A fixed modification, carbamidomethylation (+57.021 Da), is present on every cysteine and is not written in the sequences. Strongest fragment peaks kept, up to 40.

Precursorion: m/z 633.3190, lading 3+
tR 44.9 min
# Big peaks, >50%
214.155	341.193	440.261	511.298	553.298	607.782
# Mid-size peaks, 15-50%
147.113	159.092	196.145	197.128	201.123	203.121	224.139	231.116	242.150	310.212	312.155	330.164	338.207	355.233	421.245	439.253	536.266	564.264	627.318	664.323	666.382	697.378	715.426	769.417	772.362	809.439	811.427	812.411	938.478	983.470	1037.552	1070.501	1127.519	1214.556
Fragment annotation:
m/z 147.113: y1
m/z 341.193: y3
m/z 440.261: y4
m/z 511.298: y5
m/z 697.378: y6
m/z 812.411: y7
m/z 983.470: y9
m/z 1070.501: y10
m/z 1127.519: y11
m/z 564.264: y11^2
m/z 1214.556: y12
m/z 607.782: y12^2
m/z 664.323: y13^2
m/z 772.362: y15^2
m/z 242.150: b2
m/z 355.233: b3
m/z 224.139: b2-H2O
m/z 338.207: b3-NH3
m/z 439.253: b4-NH3
m/z 553.298: b5-H2O
m/z 666.382: b6-H2O
m/z 811.427: b8-NH3
m/z 214.155: a2
m/z 627.318: precursor-H2O^3
m/z 201.123: int IS
m/z 312.155: int ITD-H2O
m/z 330.164: int ITD
m/z 159.092: W immonium
Proposed sequence: QLITDISGSGNN(deam)WAVGHK (0.75) / QLITDISGSGN(deam)NWAVGHK (0.25)
Same sequence; the site is what is uncertain.
Protein match: Tubulin epsilon chain (TUBE1, Q9UJT0)
Species: Homo sapiens

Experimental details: The sample was obtained from Homo sapiens. The digesting enzyme was trypsin. Fragmentation mode: HCD.